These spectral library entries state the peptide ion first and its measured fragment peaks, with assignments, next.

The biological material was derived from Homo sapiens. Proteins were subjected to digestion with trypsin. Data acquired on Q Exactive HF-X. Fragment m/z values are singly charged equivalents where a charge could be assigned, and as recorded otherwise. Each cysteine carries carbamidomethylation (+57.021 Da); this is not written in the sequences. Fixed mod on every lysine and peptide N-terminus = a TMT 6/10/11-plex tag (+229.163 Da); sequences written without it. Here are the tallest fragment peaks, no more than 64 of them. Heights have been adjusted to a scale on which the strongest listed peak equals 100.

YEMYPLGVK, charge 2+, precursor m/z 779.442
101.071 7
102.055 3 <imm E>
110.071 12
120.081 16
136.076 8 <imm Y>
158.136 4
175.119 21
175.156 7
176.160 7
188.160 12
201.123 3
230.170 100 <tag ion>
248.181 21
268.166 3 <PLG internal>
269.125 3
277.119 3
286.151 4
330.142 4
331.218 10
343.255 4
359.213 20
365.239 9 <a1>
374.215 3
376.276 32 <y1>
393.234 12 <b1>
459.277 4
475.344 5 <y2>
487.272 21
494.281 7 <a2>
522.276 30 <b2>
532.366 15 <y3>
572.361 4
585.377 6
589.305 34
600.356 6
625.322 6 <a3>
643.399 3
645.450 3 <y4>
653.317 23 <b3>
704.332 4
715.383 41
742.503 32 <y5>
788.385 8 <a4>
816.381 21 <b4>
828.468 13
906.570 3
975.535 5
1037.609 3
1061.591 4
1075.573 6
1083.538 4 <b7>
1104.578 5
1162.602 4
1231.696 10
1361.745 5
1401.752 19
1464.767 6
1508.810 8
1558.875 47
1621.894 9
1747.974 9
1963.066 3
2162.128 8
2180.147 27
Est. probability: 99%

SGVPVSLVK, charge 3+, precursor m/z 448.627
101.071 1
110.071 7
120.081 7
136.076 2
169.134 5 <VP-CO internal>
173.128 10 <SL-CO internal>
175.119 2
176.160 2
185.165 2
188.160 1
197.129 2 <VP internal>
201.123 4 <SL internal>
214.085 2
227.634 2
230.170 20 <tag ion>
248.181 10
266.150 10 <PVS-H2O internal>
284.160 3 <PVS internal>
289.207 1 <a1>
317.202 3 <b1>
322.192 2
331.254 1
343.254 2
345.197 3
359.249 1 <y1-NH3>
374.224 17 <b2>
375.272 2
376.276 57 <y1>
386.259 2
393.233 3
422.249 3
444.297 1
445.297 22 <a3>
471.766 2
472.289 4
473.292 100 <b3>
474.341 1
475.344 41 <y2>
482.256 5
490.318 1
492.302 2
506.318 4
523.344 4
539.338 1
570.344 8 <b4>
587.373 1
588.428 7 <y3>
619.402 2
641.418 5 <a5>
657.449 1 <y4-H2O>
669.413 10 <b5>
675.461 20 <y4>
728.452 1 <a6>
738.435 11 <b6-H2O>
756.445 10 <b6>
758.403 13
774.527 1 <y5>
871.486 4
Est. probability: 99%